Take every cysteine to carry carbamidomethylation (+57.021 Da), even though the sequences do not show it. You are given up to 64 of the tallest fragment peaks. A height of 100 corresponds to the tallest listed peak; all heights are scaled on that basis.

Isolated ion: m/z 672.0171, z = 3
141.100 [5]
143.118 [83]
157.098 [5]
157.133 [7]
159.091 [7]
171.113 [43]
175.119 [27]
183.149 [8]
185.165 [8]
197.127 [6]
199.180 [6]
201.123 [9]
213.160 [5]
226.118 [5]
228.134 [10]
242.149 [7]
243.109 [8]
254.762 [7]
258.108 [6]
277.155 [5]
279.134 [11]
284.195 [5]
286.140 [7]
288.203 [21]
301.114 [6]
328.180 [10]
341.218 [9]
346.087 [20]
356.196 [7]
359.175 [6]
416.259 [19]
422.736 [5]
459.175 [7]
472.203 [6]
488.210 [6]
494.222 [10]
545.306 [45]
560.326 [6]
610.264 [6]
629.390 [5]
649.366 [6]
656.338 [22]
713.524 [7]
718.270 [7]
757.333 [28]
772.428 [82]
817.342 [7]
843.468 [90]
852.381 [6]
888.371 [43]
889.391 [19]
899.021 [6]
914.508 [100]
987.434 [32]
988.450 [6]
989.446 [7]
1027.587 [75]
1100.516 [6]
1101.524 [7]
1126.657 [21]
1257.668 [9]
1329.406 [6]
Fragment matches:
  175.119 y1+
  288.203 y2+
  416.259 y3+
  545.306 y4+
  772.428 y6+
  843.468 y7+
  914.508 y8+
  1027.587 y9+
  1126.657 y10+
  171.113 b2+
  286.140 b3+
  757.333 b7+
  888.371 b8+
  987.434 b9+
  1100.516 b10+
  656.338 y5-NH3+
  328.180 y5-H2O++
  143.118 a2+
  185.165 int VI-CO
  213.160 int VI
  228.134 int VQ
  242.149 int LQ
  258.108 int QE
  284.195 int VIA
  346.087 int DDD
  359.175 int QMV
  459.175 int DDDL
  472.203 int DDLQ
  1101.524 b10+ 13C
Candidate: AVDDDLQMVIAAVQEQLR (confidence 99%)
Calculated mass: 2013.0201 Da
Matched intensity: 78%
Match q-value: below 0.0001
Protein: EF-hand domain-containing family member C2 (NEMVEDRAFT_v1g193638, A7SUE4)
Species: Nematostella vectensis

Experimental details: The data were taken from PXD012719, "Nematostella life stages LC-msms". The specimen is from Nematostella vectensis. Protein digestion was performed with trypsin. Acquired on Q Exactive with HCD.